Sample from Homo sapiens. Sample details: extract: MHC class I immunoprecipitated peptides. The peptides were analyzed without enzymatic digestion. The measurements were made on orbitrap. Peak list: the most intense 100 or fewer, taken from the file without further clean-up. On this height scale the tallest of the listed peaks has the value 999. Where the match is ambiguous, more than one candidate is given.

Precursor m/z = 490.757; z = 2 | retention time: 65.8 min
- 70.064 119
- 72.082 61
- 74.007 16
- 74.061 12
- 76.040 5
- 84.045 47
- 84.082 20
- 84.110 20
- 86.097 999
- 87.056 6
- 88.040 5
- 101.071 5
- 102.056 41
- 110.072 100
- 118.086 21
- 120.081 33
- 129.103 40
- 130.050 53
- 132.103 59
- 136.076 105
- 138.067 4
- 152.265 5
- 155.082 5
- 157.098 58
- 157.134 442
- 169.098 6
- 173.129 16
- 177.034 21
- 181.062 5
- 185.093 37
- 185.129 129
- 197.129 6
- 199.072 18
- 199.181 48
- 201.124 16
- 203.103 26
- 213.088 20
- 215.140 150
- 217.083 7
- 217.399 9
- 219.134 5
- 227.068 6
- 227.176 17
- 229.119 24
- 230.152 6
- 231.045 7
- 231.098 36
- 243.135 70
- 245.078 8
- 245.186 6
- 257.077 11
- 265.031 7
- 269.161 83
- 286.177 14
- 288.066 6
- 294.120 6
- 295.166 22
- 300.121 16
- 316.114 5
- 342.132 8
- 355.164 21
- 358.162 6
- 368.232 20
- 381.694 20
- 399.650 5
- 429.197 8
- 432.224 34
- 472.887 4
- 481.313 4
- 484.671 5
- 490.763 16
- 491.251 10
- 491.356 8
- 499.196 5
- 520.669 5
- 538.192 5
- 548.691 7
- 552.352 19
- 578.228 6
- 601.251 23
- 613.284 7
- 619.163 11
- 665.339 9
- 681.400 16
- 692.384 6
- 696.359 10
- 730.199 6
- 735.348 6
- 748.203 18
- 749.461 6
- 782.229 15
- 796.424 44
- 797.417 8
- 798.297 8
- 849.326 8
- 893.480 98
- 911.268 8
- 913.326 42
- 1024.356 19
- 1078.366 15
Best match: SPDEALVHL
Estimated confidence: firm, 99%
Next best: none
Chemical formula: C43H69N11O15
Calculated mass: 979.4975 Da
Backbone bonds with an ion: 8 of 8
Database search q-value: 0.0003
Protein: DNA polymerase zeta catalytic subunit (REV3L, O60673)
Measured neutral mass: 979.499 Da
Stretches of unproven order: none
Assigned peaks: 86.097 = imm. L/I; 157.134 = AL-CO internal; 185.129 = AL internal; 70.064 = imm. P; 110.072 = imm. H; 893.480 = y8+; 269.161 = y2+; 72.082 = imm. V; 132.103 = y1+; 157.098 = a2+; 84.045 = imm. E-H2O; 796.424 = y7+; 102.056 = imm. E; 185.093 = b2+; 368.232 = y3+; 213.088 = PD internal; 552.352 = y5+; 300.121 = b3+; 681.400 = y6+; 342.132 = PDE internal; 245.078 = DE internal; 429.197 = DEAL internal; 217.083 = DE-CO internal; 613.284 = b6+; 227.068 = DE-H2O internal; 316.114 = DEA internal; 88.040 = imm. D; 481.313 = y4+